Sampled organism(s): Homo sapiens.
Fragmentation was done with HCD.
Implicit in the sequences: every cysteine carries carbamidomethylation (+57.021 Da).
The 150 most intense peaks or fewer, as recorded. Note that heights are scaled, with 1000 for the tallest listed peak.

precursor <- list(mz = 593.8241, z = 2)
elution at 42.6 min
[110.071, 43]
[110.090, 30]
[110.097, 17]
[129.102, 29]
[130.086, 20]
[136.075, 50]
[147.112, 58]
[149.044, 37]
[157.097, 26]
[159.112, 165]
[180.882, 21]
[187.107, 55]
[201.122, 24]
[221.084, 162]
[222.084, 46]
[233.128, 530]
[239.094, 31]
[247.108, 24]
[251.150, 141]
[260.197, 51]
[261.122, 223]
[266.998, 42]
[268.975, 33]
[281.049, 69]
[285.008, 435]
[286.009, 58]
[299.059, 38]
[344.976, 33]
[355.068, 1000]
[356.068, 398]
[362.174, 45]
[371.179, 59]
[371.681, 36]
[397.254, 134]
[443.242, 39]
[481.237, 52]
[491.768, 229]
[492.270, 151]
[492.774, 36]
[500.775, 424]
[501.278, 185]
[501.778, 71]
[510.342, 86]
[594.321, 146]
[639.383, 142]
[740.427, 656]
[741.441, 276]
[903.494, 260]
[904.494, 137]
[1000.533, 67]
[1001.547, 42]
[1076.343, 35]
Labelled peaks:
147.112 → y1 +K
260.197 → y2 +L
397.254 → y3 +H
510.342 → y4 +I
639.383 → y5 +E
740.427 → y6 +T
903.494 → y7 +Y
1000.533 → y8 +P
500.775 → y8(2+)
187.107 → b2 +VS
129.102 → y1-H2O
130.086 → y1-NH3
443.242 → y7-H2O(2+)
491.768 → y8-H2O(2+)
159.112 → a2
233.128 → int(PY-CO)
251.150 → int(IH)
261.122 → int(PY)
481.237 → int(TEIH)
110.071 → imm H
136.075 → imm Y
492.270 → y8-H2O(2+) iso1
492.774 → y8-H2O(2+) iso2
501.278 → y8(2+) iso1
501.778 → y8(2+) iso2
904.494 → y7 iso1
Candidate: VSPYTEIHLK
Reliability: 0.99
Mods: none; Share of listed intensity explained: 56%; Bond coverage: 8 of 9; From protein: N-myc-interactor (NMI, Q13287); Species: Homo sapiens; Measured neutral mass: 1185.634 Da; Residues whose order the peaks leave open: V1-S2